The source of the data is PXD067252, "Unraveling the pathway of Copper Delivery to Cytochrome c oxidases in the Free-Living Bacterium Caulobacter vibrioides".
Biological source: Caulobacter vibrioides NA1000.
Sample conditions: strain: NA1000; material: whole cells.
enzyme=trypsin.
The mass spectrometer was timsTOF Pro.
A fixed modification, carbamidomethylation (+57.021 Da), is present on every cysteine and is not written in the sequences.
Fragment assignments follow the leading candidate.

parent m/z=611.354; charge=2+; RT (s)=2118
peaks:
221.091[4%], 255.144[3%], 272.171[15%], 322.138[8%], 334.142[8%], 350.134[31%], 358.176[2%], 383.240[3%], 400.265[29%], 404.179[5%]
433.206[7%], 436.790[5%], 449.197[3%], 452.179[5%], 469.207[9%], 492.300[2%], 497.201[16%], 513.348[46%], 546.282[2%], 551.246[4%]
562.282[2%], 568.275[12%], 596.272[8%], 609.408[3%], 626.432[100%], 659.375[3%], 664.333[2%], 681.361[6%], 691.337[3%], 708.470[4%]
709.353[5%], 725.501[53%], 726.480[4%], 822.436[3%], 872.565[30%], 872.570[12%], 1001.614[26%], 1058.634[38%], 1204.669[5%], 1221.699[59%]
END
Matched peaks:
ion	m/z
b2	221.091
y2-NH3	255.144
y2	272.171
a3	322.138
b3	350.134
y3-NH3	383.240
y3	400.265
GEFV internal	433.206
y7 2+	436.790
a4	469.207
y8-H2O 2+	492.300
b4	497.201
y4	513.348
a5	568.275
b5	596.272
y5-NH3	609.408
y5	626.432
a6	681.361
b6-H2O	691.337
y6-NH3	708.470
b6	709.353
y6	725.501
b7	822.436
y7	872.570
y8	1001.614
y9	1058.634
prec	1221.699
Plausible peptides:
1. YGEFVLLKPR - very high
Theoretical neutral mass: 1220.6917 Da; Species: Caulobacter vibrioides